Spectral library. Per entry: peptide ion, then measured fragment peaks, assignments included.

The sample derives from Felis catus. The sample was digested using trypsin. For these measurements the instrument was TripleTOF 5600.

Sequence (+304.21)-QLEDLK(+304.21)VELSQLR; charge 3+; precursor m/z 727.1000
  110.073|0.23
  129.103|0.16
  136.077|0.36
  139.087|0.15
  141.094|0.27
  143.106|0.44
  145.103|0.27
  147.113|0.25
  149.118|0.17
  157.098|0.24
  158.092|0.10 y1-NH3
  159.094|0.12
  159.108|0.17
  161.112|0.13
  163.112|0.15
  175.121|0.62 y1
  201.124|0.13
  201.185|1.00
  203.185|0.50
  205.193|0.48
  215.141|0.13
  219.195|0.48
  221.194|0.31
  223.202|0.30
  229.121|0.15
  288.204|0.12 y2
  304.226|0.11
  305.210|0.34
  323.220|0.13
  376.252|0.10
  381.216|0.11
  418.289|0.13
  433.268|0.95 b1
  435.265|0.11
  451.320|0.27
  503.283|0.20
  503.301|0.20 y4
  518.360|0.13 a2
  548.378|0.11
  616.378|0.44 y5
  675.402|0.15 b3
  745.423|0.51 y6
  746.412|0.11
  790.414|0.42 b4
  790.441|0.31
  844.440|0.14
  844.467|0.26
  844.500|0.51 y7
  902.521|0.15
  903.510|0.23 b5
  929.563|0.12
  930.037|0.11
  938.012|0.11
  938.536|0.14
  942.569|0.17
  1009.575|0.11
  1085.631|0.12
  1085.674|0.16
  1335.797|0.17 b6
  1389.863|0.29 y9
  1390.896|0.11
  1875.103|0.48 b11-NH3
  1959.117|0.27
  2179.287|0.90 precursor
Confidence: 0.99